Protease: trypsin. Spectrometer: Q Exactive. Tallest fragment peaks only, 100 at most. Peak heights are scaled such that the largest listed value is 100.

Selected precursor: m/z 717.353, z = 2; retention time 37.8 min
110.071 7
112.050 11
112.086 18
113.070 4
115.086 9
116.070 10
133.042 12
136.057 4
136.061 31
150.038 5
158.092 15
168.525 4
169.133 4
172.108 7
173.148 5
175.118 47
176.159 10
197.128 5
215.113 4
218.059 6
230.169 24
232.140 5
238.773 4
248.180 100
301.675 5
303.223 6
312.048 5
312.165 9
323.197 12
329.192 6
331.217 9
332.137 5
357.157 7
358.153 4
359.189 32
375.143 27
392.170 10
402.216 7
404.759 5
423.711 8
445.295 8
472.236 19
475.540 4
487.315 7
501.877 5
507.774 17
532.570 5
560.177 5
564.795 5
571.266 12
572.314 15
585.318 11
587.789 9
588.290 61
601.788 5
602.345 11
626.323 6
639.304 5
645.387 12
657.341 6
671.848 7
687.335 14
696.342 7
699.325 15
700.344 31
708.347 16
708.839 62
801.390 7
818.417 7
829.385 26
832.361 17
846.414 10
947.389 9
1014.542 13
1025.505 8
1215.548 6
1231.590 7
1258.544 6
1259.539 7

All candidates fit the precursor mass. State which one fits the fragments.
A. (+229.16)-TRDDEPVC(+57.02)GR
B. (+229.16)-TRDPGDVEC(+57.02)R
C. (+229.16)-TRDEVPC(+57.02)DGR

It's A: (+229.16)-TRDDEPVC(+57.02)GR. Matched b and y ions stand at 13 for A, 6 for B and 8 for C.

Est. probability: 99%
What each peak is:
m/z 175.118: y1
m/z 232.140: y2
m/z 392.170: y3
m/z 588.290: y5
m/z 832.361: y7
m/z 947.389: y8
m/z 331.217: b1
m/z 487.315: b2
m/z 602.345: b3
m/z 846.414: b5
m/z 423.711: b5++
m/z 472.236: b6++
m/z 601.788: b8++
m/z 158.092: y1-NH3
m/z 215.113: y2-NH3
m/z 375.143: y3-NH3
m/z 571.266: y5-NH3
m/z 699.325: y6-H2O
m/z 585.318: b3-NH3
m/z 700.344: b4-NH3
m/z 829.385: b5-NH3
m/z 1025.505: b7-NH3
m/z 303.223: a1
m/z 818.417: a5
m/z 708.347: precursor-H2O++
m/z 708.839: precursor-NH3++
m/z 169.133: internal PV-CO
m/z 197.128: internal PV
m/z 218.059: internal C(+57.02)G
m/z 357.157: internal PVC(+57.02)
m/z 112.086: imm. R-NH3
m/z 133.042: imm. C(cam)
m/z 230.169: whole tag